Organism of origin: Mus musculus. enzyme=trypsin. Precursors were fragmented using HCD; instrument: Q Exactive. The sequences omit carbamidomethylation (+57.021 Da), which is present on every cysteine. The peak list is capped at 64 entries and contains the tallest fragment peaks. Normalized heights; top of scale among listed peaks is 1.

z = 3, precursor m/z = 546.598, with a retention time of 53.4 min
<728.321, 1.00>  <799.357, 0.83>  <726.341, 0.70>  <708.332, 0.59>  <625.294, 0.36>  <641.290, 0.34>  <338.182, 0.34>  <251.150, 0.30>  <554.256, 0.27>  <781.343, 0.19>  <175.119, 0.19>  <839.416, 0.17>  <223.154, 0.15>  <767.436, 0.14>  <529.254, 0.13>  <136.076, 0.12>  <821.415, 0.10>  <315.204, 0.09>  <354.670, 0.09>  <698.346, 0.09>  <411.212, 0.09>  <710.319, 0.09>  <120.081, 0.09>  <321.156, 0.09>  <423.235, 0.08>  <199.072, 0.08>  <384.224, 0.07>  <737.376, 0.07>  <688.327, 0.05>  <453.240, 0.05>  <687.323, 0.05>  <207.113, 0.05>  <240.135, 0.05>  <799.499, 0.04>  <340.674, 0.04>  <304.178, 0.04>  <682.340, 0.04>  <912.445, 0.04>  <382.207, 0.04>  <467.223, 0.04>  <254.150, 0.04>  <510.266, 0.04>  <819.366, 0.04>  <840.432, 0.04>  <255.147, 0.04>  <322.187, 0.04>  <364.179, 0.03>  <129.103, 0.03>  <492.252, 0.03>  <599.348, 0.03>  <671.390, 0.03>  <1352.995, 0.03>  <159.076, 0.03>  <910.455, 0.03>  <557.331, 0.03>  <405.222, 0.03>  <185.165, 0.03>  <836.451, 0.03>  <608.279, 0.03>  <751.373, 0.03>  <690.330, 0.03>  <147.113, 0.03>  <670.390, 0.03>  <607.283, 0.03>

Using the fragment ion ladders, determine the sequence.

The precursor appears at m/z 546.598 with charge 3+; its neutral mass is 1636.772 Da.

The y-ion series, read from the C-terminus, with a start of 19.018 (water plus a proton):
y1 175.119: +156.101 = R
y2 338.182: +163.063 = Y
y3 467.223: +129.041 = E
y4 554.256: +87.033 = S
y5 641.290: +87.034 = S
y6 728.321: +87.031 = S
y7 799.357: +71.036 = A
y8 912.445: +113.088 = L/I
How far from the last y ion to MH+? 725.33 = a stretch that the mass alone does not identify

Here is the b series, read from the N-terminus and starting from a proton (1.007):
b2 251.150: +250.143 = a gap that could be H + L/I
b3 322.187: +71.037 = A
b4 423.235: +101.048 = T
b5 510.266: +87.031 = S
b6 625.294: +115.028 = D
b7 726.341: +101.047 = T
b9 910.455: +184.114 = a gap that could be A + L/I

Partial sequence: [250.143]ATSDTLASSSEYR. Read L as L or I.

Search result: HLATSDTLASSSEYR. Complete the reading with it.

250.143 = HL (calculated 250.143)
The peptide's calculated mass is 1636.769 Da.

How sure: 99%
Peak assignments: y6 = 728.321 | y7 = 799.357 | b7 = 726.341 | b7-H2O = 708.332 | b6 = 625.294 | y5 = 641.290 | y2 = 338.182 | b2 = 251.150 | y4 = 554.256 | y7-H2O = 781.343 | y1 = 175.119 | a2 = 223.154 | immonium Y = 136.076 | b8-H2O = 821.415 | b7-H2O 2+ = 354.670 | a7 = 698.346 | b8-H2O 2+ = 411.212 | y2-NH3 = 321.156 | b4 = 423.235 | b3-H2O = 304.178 | y8 = 912.445 | y3 = 467.223 | b5 = 510.266 | b3 = 322.187 | b5-H2O = 492.252 | int. AS = 159.076 | b9 = 910.455 | b4-H2O = 405.222 | y11 2+ = 608.279 | b6-H2O = 607.283